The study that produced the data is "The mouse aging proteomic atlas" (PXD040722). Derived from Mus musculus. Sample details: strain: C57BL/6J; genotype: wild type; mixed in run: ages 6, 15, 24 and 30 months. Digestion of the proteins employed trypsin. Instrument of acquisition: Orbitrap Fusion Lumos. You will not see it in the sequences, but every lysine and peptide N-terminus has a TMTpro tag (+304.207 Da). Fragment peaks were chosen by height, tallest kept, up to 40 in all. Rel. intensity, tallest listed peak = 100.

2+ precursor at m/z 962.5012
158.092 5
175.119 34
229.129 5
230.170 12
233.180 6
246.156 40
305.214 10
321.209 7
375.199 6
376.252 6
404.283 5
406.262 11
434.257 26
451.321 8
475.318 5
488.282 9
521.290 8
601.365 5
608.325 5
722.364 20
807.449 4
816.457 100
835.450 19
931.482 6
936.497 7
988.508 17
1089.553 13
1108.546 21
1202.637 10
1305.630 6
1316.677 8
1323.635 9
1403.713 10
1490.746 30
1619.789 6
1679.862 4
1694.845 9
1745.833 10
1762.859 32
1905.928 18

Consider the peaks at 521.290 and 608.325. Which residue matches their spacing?
Taking the difference yields 87.035, in agreement with serine (S), residue mass 87.032.

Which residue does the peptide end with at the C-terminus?
Arginine, written R.

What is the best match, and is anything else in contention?
1. ESSNLTGDSQILEAR 0.99

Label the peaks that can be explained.
y1 +R (175.119), y2 +A (246.156), y3 +E (375.199), y4 +L (488.282), y5 +I (601.365), y7 +SQ (816.457), y8 +D (931.482), y9 +G (988.508), y10 +T (1089.553), y11 +L (1202.637), y12 +N (1316.677), y13 +S (1403.713), y14 +S (1490.746), b1 +E (434.257), b2 +S (521.290), b3 +S (608.325), b4 +N (722.364), b5 +L (835.450), b6 +T (936.497), b8 +GD (1108.546), b10 +SQ (1323.635), y1-NH3 (158.092), y2-NH3 (229.129), b10-H2O (1305.630), a1 (406.262), a5 (807.449), whole tag (305.214)

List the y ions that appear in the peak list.
y1, y2, y3, y4, y5, y7, y8, y9, y10, y11, y12, y13 and y14.

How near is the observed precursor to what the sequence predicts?
Since the calculated m/z is 962.5008, the error works out to +0.4 ppm.

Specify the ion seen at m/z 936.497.
m/z 936.497 is identified as b6, representing the first 6 residues (ESSNLT), charge 1+.

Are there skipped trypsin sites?
No missed cleavages.